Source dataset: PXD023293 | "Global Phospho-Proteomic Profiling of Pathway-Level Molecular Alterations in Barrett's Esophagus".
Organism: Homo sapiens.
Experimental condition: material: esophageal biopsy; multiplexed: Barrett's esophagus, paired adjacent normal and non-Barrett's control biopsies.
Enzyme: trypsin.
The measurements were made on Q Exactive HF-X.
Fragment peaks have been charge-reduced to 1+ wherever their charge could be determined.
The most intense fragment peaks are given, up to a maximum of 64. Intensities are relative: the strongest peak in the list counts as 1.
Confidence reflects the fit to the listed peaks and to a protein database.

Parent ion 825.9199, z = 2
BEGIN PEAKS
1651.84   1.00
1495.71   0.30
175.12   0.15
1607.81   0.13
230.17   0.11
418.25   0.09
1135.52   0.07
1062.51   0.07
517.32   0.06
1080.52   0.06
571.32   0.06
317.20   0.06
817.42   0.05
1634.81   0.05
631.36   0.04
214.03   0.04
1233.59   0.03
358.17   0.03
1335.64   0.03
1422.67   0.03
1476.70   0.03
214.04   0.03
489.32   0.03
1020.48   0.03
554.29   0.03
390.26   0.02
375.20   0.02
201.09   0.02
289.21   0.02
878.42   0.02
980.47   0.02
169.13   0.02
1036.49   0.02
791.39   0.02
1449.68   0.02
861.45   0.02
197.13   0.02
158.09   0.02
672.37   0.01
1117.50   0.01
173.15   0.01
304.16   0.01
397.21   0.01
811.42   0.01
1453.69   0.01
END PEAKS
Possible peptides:
* (+229.16)-STVNC(+57.02)STTPVAER (99%)
Molecular formula: C64[13C]4H116N19[15N]O25S
Calculated monoisotopic mass: 1649.8246 Da
Precursor error: +0.4 ppm
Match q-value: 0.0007
Protein: Nuclear pore complex protein Nup88 (NUP88, Q99567)
Protein positions: 151-163
Taxon: Homo sapiens
Measured neutral mass: 1649.825 Da
Fragment matches: 158.09: y1-NH3, 175.12: y1, 230.17: tag ion, 289.21: a1, 304.16: y2, 317.20: b1, 358.17: y3-NH3, 375.20: y3, 390.26: a2, 397.21: internal PVAE, 418.25: b2, 489.32: a3, 517.32: b3, 554.29: y5-NH3, 571.32: y5, 631.36: b4, 672.37: y6, 791.39: b5, 878.42: b6, 1020.48: y9, 1062.51: b8-H2O, 1080.52: b8, 1117.50: y10-NH3, 1233.59: y11